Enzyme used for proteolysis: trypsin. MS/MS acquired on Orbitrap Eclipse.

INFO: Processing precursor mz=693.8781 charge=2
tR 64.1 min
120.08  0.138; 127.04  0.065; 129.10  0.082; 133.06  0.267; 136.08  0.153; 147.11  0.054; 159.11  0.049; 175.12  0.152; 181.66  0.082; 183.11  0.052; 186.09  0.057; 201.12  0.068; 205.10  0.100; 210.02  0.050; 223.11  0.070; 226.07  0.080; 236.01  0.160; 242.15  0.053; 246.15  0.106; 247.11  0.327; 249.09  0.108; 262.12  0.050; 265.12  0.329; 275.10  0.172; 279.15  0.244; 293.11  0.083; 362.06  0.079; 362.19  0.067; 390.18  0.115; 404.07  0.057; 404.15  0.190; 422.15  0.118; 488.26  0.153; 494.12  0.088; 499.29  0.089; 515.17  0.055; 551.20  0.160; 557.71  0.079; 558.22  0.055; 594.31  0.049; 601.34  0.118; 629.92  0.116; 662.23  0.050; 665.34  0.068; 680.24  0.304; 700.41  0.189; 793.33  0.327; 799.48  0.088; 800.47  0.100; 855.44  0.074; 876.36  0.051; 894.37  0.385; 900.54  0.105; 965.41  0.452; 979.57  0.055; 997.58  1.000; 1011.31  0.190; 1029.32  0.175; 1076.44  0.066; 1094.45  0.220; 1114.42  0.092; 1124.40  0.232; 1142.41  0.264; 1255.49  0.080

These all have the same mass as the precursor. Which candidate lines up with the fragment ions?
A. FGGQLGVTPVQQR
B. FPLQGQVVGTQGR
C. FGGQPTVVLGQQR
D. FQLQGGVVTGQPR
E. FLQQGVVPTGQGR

C

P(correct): 99%
Annotation: 175.12: y1, 488.26: y4, 601.34: y5, 700.41: y6, 799.48: y7, 900.54: y8, 997.58: y9, 499.29: y9++, 205.10: b2, 262.12: b3, 390.18: b4, 979.57: y9-H2O, 362.19: a4, 120.08: Imm-F